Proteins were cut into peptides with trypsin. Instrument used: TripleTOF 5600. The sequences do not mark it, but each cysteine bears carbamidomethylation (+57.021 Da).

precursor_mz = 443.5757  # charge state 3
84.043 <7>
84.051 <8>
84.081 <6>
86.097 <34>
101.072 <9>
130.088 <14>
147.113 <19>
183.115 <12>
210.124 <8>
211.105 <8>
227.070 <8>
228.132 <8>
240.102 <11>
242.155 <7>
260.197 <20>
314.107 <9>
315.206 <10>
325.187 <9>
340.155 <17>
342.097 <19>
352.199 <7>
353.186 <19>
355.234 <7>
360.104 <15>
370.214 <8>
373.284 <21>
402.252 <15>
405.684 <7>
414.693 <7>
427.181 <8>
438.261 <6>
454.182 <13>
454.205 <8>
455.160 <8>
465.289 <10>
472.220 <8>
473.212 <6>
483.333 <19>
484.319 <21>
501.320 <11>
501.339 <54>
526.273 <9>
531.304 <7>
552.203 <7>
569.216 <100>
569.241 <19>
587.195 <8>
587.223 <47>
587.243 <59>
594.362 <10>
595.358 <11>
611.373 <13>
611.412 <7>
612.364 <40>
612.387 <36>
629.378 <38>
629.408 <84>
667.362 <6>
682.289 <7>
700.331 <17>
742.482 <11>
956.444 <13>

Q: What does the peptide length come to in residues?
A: Residue count: 11.

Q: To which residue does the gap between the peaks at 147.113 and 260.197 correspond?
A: The gap comes to 113.084. The residue that fits is leucine or isoleucine (L/I), residue mass 113.084.

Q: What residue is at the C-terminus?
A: K, lysine.

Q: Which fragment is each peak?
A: 147.113 -> y(1), 260.197 -> y(2), 373.284 -> y(3), 501.339 -> y(4), 629.408 -> y(5), 315.206 -> y(5)^2, 742.482 -> y(6), 228.132 -> b(2), 587.223 -> b(5), 956.444 -> b(8), 130.088 -> y(1)-NH3, 483.333 -> y(4)-H2O, 484.319 -> y(4)-NH3, 612.364 -> y(5)-NH3, 210.124 -> b(2)-H2O, 211.105 -> b(2)-NH3, 340.155 -> b(3)-NH3, 569.216 -> b(5)-H2O, 101.072 -> a(1), 355.234 -> int(QLL), 360.104 -> int(EDD), 84.081 -> imm K-NH3, 86.097 -> imm L/I

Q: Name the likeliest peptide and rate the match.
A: QVEDDIQQLLK - 99%